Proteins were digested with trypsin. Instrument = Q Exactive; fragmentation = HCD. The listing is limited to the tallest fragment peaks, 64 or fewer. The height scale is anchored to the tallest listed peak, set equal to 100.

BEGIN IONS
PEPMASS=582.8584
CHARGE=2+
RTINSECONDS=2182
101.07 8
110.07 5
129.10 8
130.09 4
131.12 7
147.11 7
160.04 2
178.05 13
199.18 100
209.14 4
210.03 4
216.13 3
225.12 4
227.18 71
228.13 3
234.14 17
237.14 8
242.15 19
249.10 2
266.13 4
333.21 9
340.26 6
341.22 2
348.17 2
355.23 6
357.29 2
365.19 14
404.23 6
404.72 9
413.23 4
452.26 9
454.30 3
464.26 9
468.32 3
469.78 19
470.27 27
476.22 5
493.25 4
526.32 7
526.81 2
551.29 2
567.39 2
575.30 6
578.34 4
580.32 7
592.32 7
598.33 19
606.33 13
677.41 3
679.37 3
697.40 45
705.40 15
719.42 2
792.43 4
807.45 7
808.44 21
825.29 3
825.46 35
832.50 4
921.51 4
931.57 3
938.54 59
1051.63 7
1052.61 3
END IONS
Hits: {"LLLQVQHVSK": "fair", "LILQVQHVSK": "speculative"}
Measured neutral mass: 1163.702 Da
Ions assigned, taking the likeliest candidate:
| m/z | ion |
|---|---|
| 199.18 | a2 |
| 227.18 | b2 |
| 938.54 | y8 |
| 697.40 | y6 |
| 825.46 | y7 |
| 470.27 | y4 |
| 808.44 | y7-NH3 |
| 242.15 | internal LQ |
| 469.78 | y8++ |
| 598.33 | y5 |
| 234.14 | y2 |
| 365.19 | internal VQH |
| 452.26 | y4-H2O |
| 404.72 | y7-NH3++ |
| 333.21 | y3 |
| 464.26 | internal VQHV |
| 237.14 | internal HV |
| 101.07 | immonium Q |
| 129.10 | y1-H2O |
| 580.32 | y5-H2O |
| 1051.63 | y9 |
| 807.45 | y7-H2O |
| 147.11 | y1 |
| 526.32 | y9++ |
| 404.23 | y7-H2O++ |
| 340.26 | b3 |
| 355.23 | internal LLQ |
| 110.07 | immonium H |
| 832.50 | b7 |
| 493.25 | internal QVQH |
| 921.51 | y8-NH3 |
| 130.09 | y1-NH3 |
| 209.14 | internal HV-CO |
| 413.23 | y7++ |
| 266.13 | internal QH |
| 216.13 | y2-H2O |
| 468.32 | b4 |
| 931.57 | b8 |
| 228.13 | internal QV |
| 454.30 | internal LLQV |
| 567.39 | b5 |